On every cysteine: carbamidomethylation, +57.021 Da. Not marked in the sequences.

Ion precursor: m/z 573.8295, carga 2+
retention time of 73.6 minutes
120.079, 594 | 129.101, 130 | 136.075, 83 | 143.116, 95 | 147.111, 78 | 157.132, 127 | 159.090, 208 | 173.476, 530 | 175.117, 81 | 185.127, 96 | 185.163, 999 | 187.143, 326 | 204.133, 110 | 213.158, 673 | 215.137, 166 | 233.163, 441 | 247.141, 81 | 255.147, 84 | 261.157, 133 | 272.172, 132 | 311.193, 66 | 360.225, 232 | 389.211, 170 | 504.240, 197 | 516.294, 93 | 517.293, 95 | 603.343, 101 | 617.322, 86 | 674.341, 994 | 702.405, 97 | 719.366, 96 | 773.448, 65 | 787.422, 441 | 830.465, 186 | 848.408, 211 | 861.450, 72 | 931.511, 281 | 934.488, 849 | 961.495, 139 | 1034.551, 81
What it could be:
1. LVFLGLDNAGK | 0.85
2. IVFLGLDNAGK | 0.15
I/L variants: identical fragment masses.
Modified residues: none
Chemical formula: C53H87N13O15
Monoisotopic mass: 1145.6445 Da
Precursor error: -0.0 ppm
Intensity explained: 64%
Bond coverage: 8 of 10
Precursor neutral mass: 1145.644 Da
Residues whose order the peaks leave open: L1-V2, N8-A9
Peak annotations, assuming the first: y1 = 147.111; y2 = 204.133; y4 = 389.211; y5 = 504.240; y6 = 617.322; y7 = 674.341; y8 = 787.422; y9 = 934.488; b2 = 213.158; b3 = 360.225; y1-H2O = 129.101; a2 = 185.163; int. FL-CO = 233.163; int. VF = 247.141; int. FL = 261.157; immonium F = 120.079

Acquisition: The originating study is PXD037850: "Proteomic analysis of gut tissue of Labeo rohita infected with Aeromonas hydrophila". organism=Labeo rohita. Sample conditions: material: intestine tissue; treatment: vehicle (PBS injection); time: 48 hours post infection. The enzyme used for digestion was trypsin. Instrument: Orbitrap Fusion (fragmentation by HCD).